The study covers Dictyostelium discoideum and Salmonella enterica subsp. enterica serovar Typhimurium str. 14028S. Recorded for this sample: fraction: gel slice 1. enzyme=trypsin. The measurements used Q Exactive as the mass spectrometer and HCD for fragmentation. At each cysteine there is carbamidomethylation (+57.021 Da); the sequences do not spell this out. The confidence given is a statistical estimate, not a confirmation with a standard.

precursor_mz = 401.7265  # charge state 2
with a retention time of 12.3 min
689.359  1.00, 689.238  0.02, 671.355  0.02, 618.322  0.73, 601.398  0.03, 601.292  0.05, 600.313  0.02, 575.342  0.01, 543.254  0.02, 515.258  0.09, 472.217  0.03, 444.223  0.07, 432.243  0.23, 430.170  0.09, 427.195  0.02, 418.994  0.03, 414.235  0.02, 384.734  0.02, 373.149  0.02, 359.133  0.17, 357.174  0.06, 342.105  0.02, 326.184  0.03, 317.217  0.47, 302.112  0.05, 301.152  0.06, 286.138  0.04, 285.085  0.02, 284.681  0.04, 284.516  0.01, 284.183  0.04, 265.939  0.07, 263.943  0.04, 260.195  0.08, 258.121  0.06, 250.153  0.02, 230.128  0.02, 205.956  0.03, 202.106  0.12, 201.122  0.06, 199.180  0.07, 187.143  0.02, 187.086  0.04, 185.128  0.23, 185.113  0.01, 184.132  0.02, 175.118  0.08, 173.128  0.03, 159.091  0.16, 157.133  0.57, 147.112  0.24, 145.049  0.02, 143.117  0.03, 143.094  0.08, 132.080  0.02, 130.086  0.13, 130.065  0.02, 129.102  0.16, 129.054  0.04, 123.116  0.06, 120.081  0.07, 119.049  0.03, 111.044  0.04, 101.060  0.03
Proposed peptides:
#1 IAWDGLK	99%
PTMs: none | Precursor error: -0.1 ppm | Matched intensity: 76% | Backbone bonds with an ion: 6 of 6 | From protein: Major facilitator superfamily (MFS) profile domain-containing protein (DDB_G0288435, Q54IX9) | Species: Dictyostelium discoideum | Precursor neutral mass: 801.438 Da
Annotated peaks: 147.112 is y1 +K; 260.195 is y2 +L; 317.217 is y3 +G; 432.243 is y4 +D; 618.322 is y5 +W; 689.359 is y6 +A; 185.128 is b2 +IA; 543.254 is b5 +WDG; 129.102 is y1-H2O; 130.086 is y1-NH3; 414.235 is y4-H2O; 600.313 is y5-H2O; 601.292 is y5-NH3; 301.152 is y5-NH3++; 157.133 is a2; 515.258 is a5; 230.128 is AW-CO internal; 258.121 is AW internal; 286.138 is DGL internal; 302.112 is WD internal; 359.133 is WDG internal; 373.149 is AWD internal; 430.170 is AWDG internal; 472.217 is WDGL internal; 159.091 is imm W